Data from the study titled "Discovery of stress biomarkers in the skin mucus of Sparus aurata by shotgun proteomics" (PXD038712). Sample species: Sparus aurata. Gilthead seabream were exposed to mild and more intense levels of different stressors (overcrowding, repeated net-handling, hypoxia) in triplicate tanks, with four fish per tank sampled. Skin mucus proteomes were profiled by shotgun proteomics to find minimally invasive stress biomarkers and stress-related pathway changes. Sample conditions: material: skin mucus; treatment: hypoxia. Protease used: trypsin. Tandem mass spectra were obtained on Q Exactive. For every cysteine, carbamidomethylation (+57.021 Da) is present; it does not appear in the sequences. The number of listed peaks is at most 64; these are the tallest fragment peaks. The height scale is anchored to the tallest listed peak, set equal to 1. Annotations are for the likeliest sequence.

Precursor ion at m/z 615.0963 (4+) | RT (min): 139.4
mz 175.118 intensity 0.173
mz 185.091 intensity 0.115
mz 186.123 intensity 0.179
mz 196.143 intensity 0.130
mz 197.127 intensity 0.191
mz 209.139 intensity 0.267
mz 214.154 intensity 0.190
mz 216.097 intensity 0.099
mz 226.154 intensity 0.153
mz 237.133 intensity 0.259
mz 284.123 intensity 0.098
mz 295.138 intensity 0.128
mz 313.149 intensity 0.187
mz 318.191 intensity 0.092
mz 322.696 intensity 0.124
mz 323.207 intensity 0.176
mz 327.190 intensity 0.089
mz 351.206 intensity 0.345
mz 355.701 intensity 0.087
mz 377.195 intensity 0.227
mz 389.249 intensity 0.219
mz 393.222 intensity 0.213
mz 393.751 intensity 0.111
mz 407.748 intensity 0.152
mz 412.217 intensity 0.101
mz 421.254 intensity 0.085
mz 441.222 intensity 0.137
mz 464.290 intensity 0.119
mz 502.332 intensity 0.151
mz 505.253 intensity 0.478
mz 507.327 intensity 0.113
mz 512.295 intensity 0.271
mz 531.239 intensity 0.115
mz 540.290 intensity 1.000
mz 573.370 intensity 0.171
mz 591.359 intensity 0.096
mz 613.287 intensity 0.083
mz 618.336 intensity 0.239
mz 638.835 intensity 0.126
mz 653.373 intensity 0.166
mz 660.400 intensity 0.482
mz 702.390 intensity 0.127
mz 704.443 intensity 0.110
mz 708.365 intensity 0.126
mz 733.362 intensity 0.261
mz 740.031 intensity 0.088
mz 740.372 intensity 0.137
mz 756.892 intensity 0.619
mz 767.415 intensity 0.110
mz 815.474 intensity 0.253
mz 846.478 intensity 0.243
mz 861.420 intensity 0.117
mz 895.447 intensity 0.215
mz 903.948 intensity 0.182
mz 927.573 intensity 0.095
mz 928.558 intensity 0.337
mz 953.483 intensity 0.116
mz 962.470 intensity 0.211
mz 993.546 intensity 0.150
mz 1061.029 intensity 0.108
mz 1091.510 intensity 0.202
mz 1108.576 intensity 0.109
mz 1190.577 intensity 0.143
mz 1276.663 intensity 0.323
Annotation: 175.118 (y1), 377.195 (y3), 505.253 (y4), 618.336 (y5), 733.362 (y6), 861.420 (y7), 962.470 (y8), 1091.510 (y9), 1190.577 (y10), 708.365 (y12++), 756.892 (y13++), 507.327 (b5-H2O), 322.696 (b6-H2O++), 702.390 (b7-NH3), 351.206 (b7-H2O++), 815.474 (b8-NH3), 407.748 (b8-H2O++), 927.573 (b9-H2O), 928.558 (b9-NH3), 464.290 (b9-H2O++), 214.154 (a2), 323.207 (int. PPK), 421.254 (int. LGLH)
Peptide candidates:
1) QILGLHGLLPPKVETQDIQAMR 0.99
Calculated mass: 2456.3573 Da | Precursor mass error: -0.5 ppm | Intensity explained: 40% | Bond coverage: 11 of 21 | Organism: Sparus aurata | Precursor neutral mass: 2456.356 Da
Probable co-eluting peptide: HVVGFLGGSPSQVSEGKEPADFWSALGGKK, charge 5, m/z 615.12; its peaks: 237.133 (b2), 389.249 (y4), 393.222 (b4), 502.332 (y5), 540.290 (b5), 573.370 (y6), 653.373 (b6), 660.400 (y7), 767.415 (b8), 846.478 (y8), 993.546 (y9), 1108.576 (y10), 1276.663 (y12)